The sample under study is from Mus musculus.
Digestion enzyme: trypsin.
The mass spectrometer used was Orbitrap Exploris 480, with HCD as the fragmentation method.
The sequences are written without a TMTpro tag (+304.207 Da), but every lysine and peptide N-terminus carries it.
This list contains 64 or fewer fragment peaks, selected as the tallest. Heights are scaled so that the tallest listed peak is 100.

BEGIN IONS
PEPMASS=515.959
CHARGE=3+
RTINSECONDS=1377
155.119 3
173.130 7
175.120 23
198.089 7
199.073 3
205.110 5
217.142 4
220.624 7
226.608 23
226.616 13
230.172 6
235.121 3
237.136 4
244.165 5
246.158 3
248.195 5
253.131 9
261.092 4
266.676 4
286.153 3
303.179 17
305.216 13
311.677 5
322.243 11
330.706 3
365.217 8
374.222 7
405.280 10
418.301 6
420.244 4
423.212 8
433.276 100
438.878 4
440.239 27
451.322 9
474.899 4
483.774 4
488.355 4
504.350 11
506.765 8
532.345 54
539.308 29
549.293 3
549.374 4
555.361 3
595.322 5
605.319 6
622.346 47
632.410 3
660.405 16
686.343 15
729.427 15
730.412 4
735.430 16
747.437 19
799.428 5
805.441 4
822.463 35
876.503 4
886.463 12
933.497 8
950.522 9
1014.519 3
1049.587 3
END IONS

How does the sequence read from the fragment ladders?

Taking the precursor at m/z 515.959 with its charge of 3+, we get a neutral mass of 1544.855 Da.

y-ion series, C-terminus onward, starting at 19.018 (water plus a proton):
y1 175.120: +156.102 = R
y2 303.179: +128.059 = Q
y3 440.239: +137.060 = H
y4 539.308: +99.069 = V
y5 686.343: +147.035 = M(+15.99)
y6 799.428: +113.085 = L/I
y7 886.463: +87.035 = S
y8 1014.519: +128.056 = Q
Mass difference, last y ion to MH+: 531.34 = a gap, perhaps A + R, or L/I + N, or Q + V, after taking off the terminal +304.21

The b-ion series, read from the N-terminus, with a start of 1.007 (one proton):
b1 433.276: +432.269 = Q with the terminal +304.21
b2 532.345: +99.069 = V
b3 660.405: +128.060 = Q
b4 747.437: +87.032 = S

The assignment is QVQSLM[+15.9949]VHQR, and calculation gives its mass as 1544.842 Da. Caveat: nothing in these steps tells L from I.

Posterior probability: 99%
Peak annotations:
175.120: y1+
303.179: y2+
440.239: y3+
220.624: y3++
539.308: y4+
686.343: y5+
799.428: y6+
886.463: y7+
1014.519: y8+
433.276: b1+
532.345: b2+
660.405: b3+
747.437: b4+
622.346: b8++
286.153: y2-NH3+
423.212: y3-NH3+
735.430: y6-CH4SO+
822.463: y7-CH4SO+
950.522: y8-CH4SO+
1049.587: y9-CH4SO+
729.427: b4-H2O+
730.412: b4-NH3+
405.280: a1+
504.350: a2+
632.410: a3+
237.136: internal-VH
305.216: tag ion